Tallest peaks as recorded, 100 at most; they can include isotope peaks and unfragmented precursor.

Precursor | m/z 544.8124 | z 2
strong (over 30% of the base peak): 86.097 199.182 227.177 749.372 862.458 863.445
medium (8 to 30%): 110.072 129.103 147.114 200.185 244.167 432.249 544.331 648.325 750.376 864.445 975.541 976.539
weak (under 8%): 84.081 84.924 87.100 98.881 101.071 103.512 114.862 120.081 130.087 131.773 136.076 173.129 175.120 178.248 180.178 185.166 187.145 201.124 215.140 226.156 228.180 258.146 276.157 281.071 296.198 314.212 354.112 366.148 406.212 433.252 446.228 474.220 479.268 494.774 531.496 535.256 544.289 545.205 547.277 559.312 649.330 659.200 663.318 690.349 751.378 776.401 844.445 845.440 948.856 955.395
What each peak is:
  147.114 y1
  276.157 y2
  432.249 y4
  547.277 y5
  648.325 y6
  749.372 y7
  862.458 y8
  975.541 y9
  227.177 b2
  129.103 y1-18
  130.087 y1-17
  258.146 y2-18
  844.445 y8-18
  479.268 y9-18^2
  199.182 a2
  187.145 internal-LT-28
  215.140 internal-LT
  84.081 imm(K-17)
  86.097 imm(L/I)
  87.100 imm(L/I)+i
  200.185 a2+i
  228.180 b2+i
  433.252 y4+i
  649.330 y6+i
  750.376 y7+i
  751.378 y7+2i
  976.539 y9+i
Sequences that fit:
  ILLTTDGVEK (0.99)
Mods: none | Chemical formula: C48H85N11O17 | Calculated monoisotopic mass: 1087.6125 Da | Precursor error: -2.1 ppm | Observed mass: 1087.610 Da | Residues whose order the peaks leave open: G7-V8
Likely co-fragmented peptide: LLSLQEC(+57.02)VK, 2+, precursor 545.30. Ions: b3 314.212, y3 406.212, y4 535.256, y5 663.318, y6 776.401

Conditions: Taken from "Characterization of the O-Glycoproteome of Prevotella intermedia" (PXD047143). The sample analysed here came from Prevotella intermedia ATCC 25611 = DSM 20706. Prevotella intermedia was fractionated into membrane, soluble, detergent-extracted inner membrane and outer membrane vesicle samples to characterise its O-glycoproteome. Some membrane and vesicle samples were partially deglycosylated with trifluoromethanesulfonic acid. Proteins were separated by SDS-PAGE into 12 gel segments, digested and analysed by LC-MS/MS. Sample conditions: strain: ATCC 25611. The peptides come from proteins digested with trypsin. The data come from Orbitrap Fusion Lumos.